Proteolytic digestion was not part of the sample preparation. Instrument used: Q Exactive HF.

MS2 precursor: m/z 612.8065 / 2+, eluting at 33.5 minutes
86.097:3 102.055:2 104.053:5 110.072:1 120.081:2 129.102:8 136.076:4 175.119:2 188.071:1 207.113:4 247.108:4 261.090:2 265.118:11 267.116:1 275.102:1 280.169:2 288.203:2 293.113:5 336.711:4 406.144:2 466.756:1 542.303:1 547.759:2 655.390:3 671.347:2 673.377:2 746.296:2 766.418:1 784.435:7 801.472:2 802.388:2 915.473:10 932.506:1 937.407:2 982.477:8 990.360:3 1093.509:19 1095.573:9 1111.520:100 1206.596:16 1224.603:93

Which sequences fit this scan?
EYMEVRERI
Confidence: 0.99

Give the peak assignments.
86.097 -> Imm-L/I, 102.055 -> a1, 104.053 -> Imm-M, 136.076 -> Imm-Y, 265.118 -> a2, 275.102 -> b2-H2O, 288.203 -> y2, 293.113 -> b2, 336.711 -> y5²⁺, 406.144 -> b3-H2O, 466.756 -> y7²⁺, 655.390 -> y5-NH3, 784.435 -> y6-NH3, 915.473 -> y7-NH3, 932.506 -> y7, 937.407 -> b7, 1093.509 -> b8, 1224.603 -> p

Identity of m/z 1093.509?
m/z 1093.509, ion b8, the first 8 residues (EYMEVRER), charge 1+.

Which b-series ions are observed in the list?
b2, b7 and b8.